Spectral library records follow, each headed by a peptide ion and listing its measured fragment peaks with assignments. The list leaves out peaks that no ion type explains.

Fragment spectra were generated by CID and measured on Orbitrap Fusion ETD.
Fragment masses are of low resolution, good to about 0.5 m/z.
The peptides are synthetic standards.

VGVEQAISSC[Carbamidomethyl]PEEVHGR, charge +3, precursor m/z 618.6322
Mz: 232.10 int: 4 ann: y2
Mz: 256.12 int: 5 ann: b3
Mz: 369.19 int: 12 ann: y3
Mz: 385.17 int: 12 ann: b4
Mz: 412.21 int: 25 ann: y7++
Mz: 468.22 int: 9 ann: y4
Mz: 492.30 int: 20 ann: y8++
Mz: 496.19 int: 6 ann: b5-NH3
Mz: 513.24 int: 11 ann: b5
Mz: 535.83 int: 32 ann: y9++
Mz: 567.24 int: 7 ann: b6-NH3
Mz: 579.39 int: 100 ann: y10++
Mz: 584.24 int: 16 ann: b6
Mz: 585.24 int: 6 ann: b6 isotope
Mz: 597.15 int: 13 ann: y5
Mz: 598.22 int: 6 ann: y5 isotope
Mz: 626.78 int: 4 ann: y11-H2O++
Mz: 635.85 int: 61 ann: y11++
Mz: 662.31 int: 4 ann: y12-H2O++
Mz: 671.38 int: 77 ann: y12++
Mz: 697.36 int: 23 ann: b7
Mz: 698.38 int: 6 ann: b7 isotope
Mz: 726.55 int: 33 ann: y13-H2O++ or y6
Mz: 735.28 int: 39 ann: y13++
Mz: 784.35 int: 5 ann: b8
Mz: 790.95 int: 19 ann: y14-H2O++
Mz: 799.96 int: 79 ann: y14++
Mz: 823.34 int: 44 ann: y7
Mz: 824.37 int: 11 ann: y7 isotope
Mz: 849.51 int: 16 ann: y15++
Mz: 878.01 int: 41 ann: y16++
Mz: 1031.35 int: 4 ann: b10
Mz: 1157.47 int: 5 ann: y10
How sure: high, 99%

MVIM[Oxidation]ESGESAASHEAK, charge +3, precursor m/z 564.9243
Mz: 203.06 int: 17 ann: a2
Mz: 218.17 int: 3 ann: y2
Mz: 231.06 int: 14 ann: b2
Mz: 344.15 int: 3 ann: b3
Mz: 400.90 int: 3 ann: y8++
Mz: 488.37 int: 60 ann: y14+++
Mz: 491.21 int: 4 ann: b4
Mz: 537.23 int: 11 ann: y11++
Mz: 558.87 int: 12 ann: prec-H2O+++
Mz: 601.91 int: 15 ann: y12++
Mz: 620.30 int: 2 ann: b5
Mz: 642.26 int: 5 ann: y6
Mz: 675.24 int: 27 ann: y13++
Mz: 731.78 int: 100 ann: y14++
Mz: 738.48 int: 7 ann: b14++
Mz: 781.55 int: 35 ann: y15++
How sure: high, 99%

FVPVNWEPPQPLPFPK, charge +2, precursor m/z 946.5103
Mz: 488.24 int: 4 ann: y4
Mz: 540.23 int: 1 ann: b5-NH3
Mz: 698.45 int: 4 ann: y6
Mz: 699.43 int: 2 ann: y6 isotope
Mz: 726.39 int: 3 ann: b6-NH3
Mz: 727.34 int: 1 ann: b6-NH3 isotope
Mz: 743.37 int: 4 ann: b6
Mz: 744.36 int: 2 ann: b6 isotope
Mz: 823.80 int: 100 ann: y14++
Mz: 855.39 int: 7 ann: b7-NH3
Mz: 856.44 int: 3 ann: b7-NH3 isotope
Mz: 872.45 int: 14 ann: b7
Mz: 873.40 int: 7 ann: b7 isotope
Mz: 1020.59 int: 45 ann: y9
Mz: 1021.52 int: 27 ann: y9 isotope
Mz: 1131.56 int: 1 ann: y10-H2O
Mz: 1149.55 int: 10 ann: y10
Mz: 1150.56 int: 6 ann: y10 isotope
Mz: 1194.52 int: 2 ann: b10
Mz: 1195.54 int: 1 ann: b10 isotope
Mz: 1335.66 int: 4 ann: y11
Mz: 1336.68 int: 3 ann: y11 isotope
Mz: 1404.64 int: 3 ann: b12
Mz: 1405.68 int: 3 ann: b12 isotope
Mz: 1449.68 int: 3 ann: y12
Mz: 1450.68 int: 3 ann: y12 isotope
Mz: 1648.78 int: 1 ann: b14
How sure: high, 99%

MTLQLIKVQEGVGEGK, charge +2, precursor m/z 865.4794
Mz: 489.27 int: 10 ann: y5
Mz: 546.21 int: 14 ann: y6
Mz: 587.36 int: 15 ann: b5
Mz: 682.35 int: 9 ann: b6-H2O
Mz: 749.46 int: 13 ann: y14++
Mz: 803.31 int: 15 ann: y8
Mz: 856.63 int: 100 ann: prec-H2O++
Mz: 902.39 int: 22 ann: y9
Mz: 903.47 int: 11 ann: y9 isotope
Mz: 927.46 int: 12 ann: b8
Mz: 1030.47 int: 40 ann: y10
Mz: 1031.48 int: 24 ann: y10 isotope
Mz: 1055.57 int: 13 ann: b9
Mz: 1143.53 int: 21 ann: y11
Mz: 1144.55 int: 15 ann: y11 isotope
Mz: 1241.51 int: 18 ann: b11
Mz: 1242.48 int: 17 ann: b11 isotope
Mz: 1256.58 int: 18 ann: y12
How sure: high, 99%

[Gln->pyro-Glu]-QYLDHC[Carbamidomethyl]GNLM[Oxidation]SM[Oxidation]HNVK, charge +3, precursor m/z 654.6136
Mz: 497.18 int: 28 ann: y4
Mz: 581.91 int: 17 ann: y10++
Mz: 627.36 int: 100 ann: y5-NH3
Mz: 640.32 int: 23 ann: b5
Mz: 648.76 int: 63 ann: prec-H2O+++
Mz: 730.46 int: 36 ann: y12++
Mz: 731.34 int: 76 ann: y6
Mz: 732.28 int: 28 ann: y6 isotope
Mz: 787.97 int: 31 ann: y13++
Mz: 878.34 int: 22 ann: y7
Mz: 971.32 int: 60 ann: b8
Mz: 972.37 int: 27 ann: b8 isotope
Mz: 1084.38 int: 26 ann: b9
How sure: high, 99%